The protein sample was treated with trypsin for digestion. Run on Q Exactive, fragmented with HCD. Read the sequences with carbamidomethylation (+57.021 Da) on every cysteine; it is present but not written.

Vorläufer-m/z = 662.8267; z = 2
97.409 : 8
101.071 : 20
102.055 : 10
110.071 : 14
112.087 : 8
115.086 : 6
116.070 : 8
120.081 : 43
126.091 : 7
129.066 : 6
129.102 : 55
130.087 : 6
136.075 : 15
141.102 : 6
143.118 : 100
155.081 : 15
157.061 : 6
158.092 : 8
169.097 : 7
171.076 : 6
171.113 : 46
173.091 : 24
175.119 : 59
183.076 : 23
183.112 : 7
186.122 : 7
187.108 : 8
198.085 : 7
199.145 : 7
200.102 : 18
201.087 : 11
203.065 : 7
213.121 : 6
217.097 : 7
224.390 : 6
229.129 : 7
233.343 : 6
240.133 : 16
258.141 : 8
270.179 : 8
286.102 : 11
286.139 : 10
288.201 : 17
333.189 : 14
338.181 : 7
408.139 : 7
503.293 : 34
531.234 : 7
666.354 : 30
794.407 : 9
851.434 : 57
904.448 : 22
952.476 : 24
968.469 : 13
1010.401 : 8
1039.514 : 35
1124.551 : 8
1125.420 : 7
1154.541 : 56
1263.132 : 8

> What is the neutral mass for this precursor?
1323.639 Da. Working: subtract the proton mass 1.00728 from the m/z, then multiply by 2.

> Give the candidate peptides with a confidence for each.
AVDSTGQYGLSAR
Confidence: 0.99
Not ruled out: none found

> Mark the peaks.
{"101.071": "imm(Q)", "112.087": "imm(R-17)", "136.075": "imm(Y)", "143.118": "a2", "158.092": "y1-17", "171.113": "b2", "175.119": "y1", "203.065": "internal-DS", "229.129": "y2-17", "258.141": "a3", "286.139": "b3", "333.189": "y3", "503.293": "y5", "531.234": "b6", "666.354": "y6", "794.407": "y7", "851.434": "y8", "952.476": "y9", "1039.514": "y10", "1154.541": "y11"}

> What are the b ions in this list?
b2, b3 and b6.